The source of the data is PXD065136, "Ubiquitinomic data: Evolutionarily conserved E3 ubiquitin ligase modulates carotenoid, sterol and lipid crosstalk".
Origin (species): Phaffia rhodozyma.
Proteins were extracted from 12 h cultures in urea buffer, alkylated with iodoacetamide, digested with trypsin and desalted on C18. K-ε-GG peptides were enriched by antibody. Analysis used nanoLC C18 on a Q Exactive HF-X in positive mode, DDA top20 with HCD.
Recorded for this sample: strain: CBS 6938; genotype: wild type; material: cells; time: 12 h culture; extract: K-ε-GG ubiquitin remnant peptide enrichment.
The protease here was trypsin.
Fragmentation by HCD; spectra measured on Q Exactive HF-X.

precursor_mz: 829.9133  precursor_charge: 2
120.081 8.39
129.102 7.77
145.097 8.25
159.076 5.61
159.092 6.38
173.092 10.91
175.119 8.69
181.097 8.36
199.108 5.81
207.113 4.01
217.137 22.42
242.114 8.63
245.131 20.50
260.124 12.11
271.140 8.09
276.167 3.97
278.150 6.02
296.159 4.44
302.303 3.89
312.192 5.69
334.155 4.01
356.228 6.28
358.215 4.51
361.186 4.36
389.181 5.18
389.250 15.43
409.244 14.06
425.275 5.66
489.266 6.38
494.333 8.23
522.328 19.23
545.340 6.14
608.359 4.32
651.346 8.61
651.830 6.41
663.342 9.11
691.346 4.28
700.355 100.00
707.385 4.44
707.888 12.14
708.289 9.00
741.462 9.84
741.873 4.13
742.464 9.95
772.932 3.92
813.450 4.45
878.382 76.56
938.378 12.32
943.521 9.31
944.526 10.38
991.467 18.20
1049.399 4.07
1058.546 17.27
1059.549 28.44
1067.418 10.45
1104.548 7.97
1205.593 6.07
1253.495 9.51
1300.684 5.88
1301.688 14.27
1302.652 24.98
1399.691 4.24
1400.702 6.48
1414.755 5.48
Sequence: TGTPPTLIPEC[+57.0215]YGPR [99%]
Calculated monoisotopic mass: 1657.8134 Da
Mass error: -0.8 ppm
Backbone bonds with an ion: 8 of 14
Taxon: Phaffia rhodozyma
Neutral mass: 1657.812 Da
Residues whose order the peaks leave open: T1-G2, P9-P14
Peak assignments: b2 at 159.076, y1 at 175.119, b3-H2O at 242.114, b3 at 260.124, int TPP-H2O at 278.150, int TPP at 296.159, int PTL at 312.192, int PPTL at 409.244, int PTLI at 425.275, int PPTLI at 522.328, y11²⁺ at 651.830, y12-H2O²⁺ at 691.346, y12²⁺ at 700.355, y13-H2O²⁺ at 741.873, y7 at 878.382, y8 at 991.467, y9 at 1104.548, y10 at 1205.593, y11 at 1302.652, y12 at 1399.691, y12+i at 1400.702